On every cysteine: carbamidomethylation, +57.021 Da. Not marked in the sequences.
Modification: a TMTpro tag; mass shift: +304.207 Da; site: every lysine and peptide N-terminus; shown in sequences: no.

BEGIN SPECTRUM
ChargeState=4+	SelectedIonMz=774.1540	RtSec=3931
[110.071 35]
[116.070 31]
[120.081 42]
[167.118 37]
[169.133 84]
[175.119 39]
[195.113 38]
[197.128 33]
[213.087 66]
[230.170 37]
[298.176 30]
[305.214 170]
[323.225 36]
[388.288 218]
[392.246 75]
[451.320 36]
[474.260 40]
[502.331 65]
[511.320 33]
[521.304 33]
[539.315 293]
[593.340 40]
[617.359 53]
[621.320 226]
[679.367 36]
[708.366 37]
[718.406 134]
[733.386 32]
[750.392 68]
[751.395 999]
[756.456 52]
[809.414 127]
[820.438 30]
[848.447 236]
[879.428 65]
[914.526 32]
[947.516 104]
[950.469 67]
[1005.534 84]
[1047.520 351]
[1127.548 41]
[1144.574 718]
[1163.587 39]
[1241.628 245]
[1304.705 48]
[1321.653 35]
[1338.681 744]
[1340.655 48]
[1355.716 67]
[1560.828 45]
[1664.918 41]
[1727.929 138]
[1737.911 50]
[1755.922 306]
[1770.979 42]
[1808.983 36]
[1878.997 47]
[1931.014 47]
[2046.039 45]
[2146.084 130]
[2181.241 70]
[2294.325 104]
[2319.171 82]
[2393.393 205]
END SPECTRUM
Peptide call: SFPDPVTDCKPPPPAQEFQTAR
Reliability: 98%
Modifications: only the fixed ones; Formula: C126[13C]14H215N31[15N]4O41S; Calculated monoisotopic mass: 3092.5887 Da; Mass error: -0.6 ppm; Intensity explained: 76%; Precursor neutral mass: 3092.587 Da
Interpreted peaks: 175.119 (y1), 879.428 (y7), 950.469 (y8), 1047.520 (y9), 1144.574 (y10), 1241.628 (y11), 621.320 (y11(2+)), 1338.681 (y12), 1770.979 (y13), 1931.014 (y14), 2046.039 (y15), 392.246 (b1), 539.315 (b2), 751.395 (b4), 848.447 (b5), 947.516 (b6), 1163.587 (b8), 1755.922 (b10), 1127.548 (y10-17), 1321.653 (y12-17), 521.304 (b2-18), 733.386 (b4-18), 1737.911 (b10-18), 511.320 (a2), 1727.929 (a10), 167.118 (int(PP-28)), 169.133 (int(PV-28)), 195.113 (int(PP)), 197.128 (int(PV)), 213.087 (int(PD)), 298.176 (int(PVT)), 593.340 (int(CK)), 708.366 (int(DCK)), 809.414 (int(TDCK)), 1005.534 (int(PVTDCK)), 120.081 (immonium F), 305.214 (cleaved tag)

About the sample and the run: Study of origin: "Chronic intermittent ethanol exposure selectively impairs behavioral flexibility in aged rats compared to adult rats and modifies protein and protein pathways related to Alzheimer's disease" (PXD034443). Organism: Rattus norvegicus. Recorded for this sample: material: hippocampus; time: aged (70 weeks old at start); tmt mix: ethanol gavage and water gavage rats; fraction: 24. Cleaved with trypsin. Spectrometer: Q Exactive HF.